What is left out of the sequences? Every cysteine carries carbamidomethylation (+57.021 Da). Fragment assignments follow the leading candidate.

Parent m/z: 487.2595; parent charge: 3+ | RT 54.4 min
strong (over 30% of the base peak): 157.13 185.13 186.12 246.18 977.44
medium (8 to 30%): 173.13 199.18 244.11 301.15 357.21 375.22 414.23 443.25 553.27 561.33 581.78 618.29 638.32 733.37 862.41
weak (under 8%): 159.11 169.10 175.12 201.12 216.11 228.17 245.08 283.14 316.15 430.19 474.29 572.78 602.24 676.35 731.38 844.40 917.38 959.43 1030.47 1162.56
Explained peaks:
| m/z | ion |
|---|---|
| 157.13 | a_2 |
| 185.13 | b_2 |
| 186.12 | internal-GK |
| 228.17 | y_2-H2O |
| 245.08 | internal-DE |
| 246.18 | y_2 |
| 301.15 | internal-GKD |
| 316.15 | internal-SVE |
| 357.21 | y_3-H2O |
| 375.22 | y_3 |
| 414.23 | internal-IGKD |
| 430.19 | internal-GKDE |
| 474.29 | y_4 |
| 553.27 | y_10++ |
| 572.78 | y_11-H2O++ |
| 581.78 | y_11++ |
| 638.32 | y_12++ |
| 676.35 | y_6 |
| 733.37 | y_7 |
| 844.40 | y_8-H2O |
| 862.41 | y_8 |
| 959.43 | y_9-H2O |
| 977.44 | y_9 |
| 1162.56 | y_11 |
Top hit: ALIGKDEGDSVEVK 0.99
Modified residues: none
Explained intensity: 78%
Cleavages seen: 10 of 13
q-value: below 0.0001
Protein: Transcription elongation factor GreA (greA, Q5LXA4)
Location: 127-140
Protein's organism: Ruegeria pomeroyi
Measured neutral mass: 1458.757 Da

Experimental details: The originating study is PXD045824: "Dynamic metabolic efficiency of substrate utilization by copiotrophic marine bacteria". Species listed for the study: Alteromonas macleodii and Ruegeria pomeroyi DSS-3. Sample conditions: strain: DSS-3; material: cells; medium: glucose + acetate. Enzymatic digestion was performed using trypsin. Instrument | Orbitrap Fusion.